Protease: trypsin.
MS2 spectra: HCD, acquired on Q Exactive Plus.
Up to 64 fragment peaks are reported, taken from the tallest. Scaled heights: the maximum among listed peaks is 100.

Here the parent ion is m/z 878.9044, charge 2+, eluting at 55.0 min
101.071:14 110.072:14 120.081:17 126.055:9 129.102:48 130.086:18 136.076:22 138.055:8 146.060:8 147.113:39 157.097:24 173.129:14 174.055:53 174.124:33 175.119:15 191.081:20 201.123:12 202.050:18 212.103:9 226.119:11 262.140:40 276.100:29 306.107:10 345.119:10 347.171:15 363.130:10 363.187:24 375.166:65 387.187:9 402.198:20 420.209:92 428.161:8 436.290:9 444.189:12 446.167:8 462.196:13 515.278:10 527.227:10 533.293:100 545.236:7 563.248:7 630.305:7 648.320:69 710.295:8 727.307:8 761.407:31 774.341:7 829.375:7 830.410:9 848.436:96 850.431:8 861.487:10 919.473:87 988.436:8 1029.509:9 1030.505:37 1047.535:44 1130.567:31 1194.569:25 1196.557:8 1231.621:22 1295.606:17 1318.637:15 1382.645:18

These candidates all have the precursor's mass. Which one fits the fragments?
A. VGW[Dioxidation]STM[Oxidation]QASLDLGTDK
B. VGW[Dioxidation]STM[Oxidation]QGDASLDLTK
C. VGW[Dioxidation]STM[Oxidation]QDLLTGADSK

Selected: A, VGW[Dioxidation]STM[Oxidation]QASLDLGTDK.

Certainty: 90%
Interpreted peaks:
y5: 533.293
y8: 848.436
y4: 420.209
y9: 919.473
y6: 648.320
b3: 375.166
a2: 129.102
y10: 1047.535
y2: 262.140
y1: 147.113
y10-NH3: 1030.505
y11-CH4SO: 1130.567
y7: 761.407
int GW[Dioxidation]: 276.100
y11: 1194.569
y3: 363.187
b2: 157.097
y12-CH4SO: 1231.621
y4-H2O: 402.198
y1-NH3: 130.086
y13: 1382.645
y12: 1295.606
a3: 347.171
int SL-CO: 173.129
imm. Q: 101.071
b4: 462.196
int SL: 201.123
b4-H2O: 444.189
int GW[Dioxidation]S: 363.130
y5-H2O: 515.278
int GW[Dioxidation]S-H2O: 345.119
int W[Dioxidation]S: 306.107
int ASLD: 387.187
y6-H2O: 630.305
b5: 563.248
b7-CH4SO: 774.341
b5-H2O: 545.236
y15^2: 829.375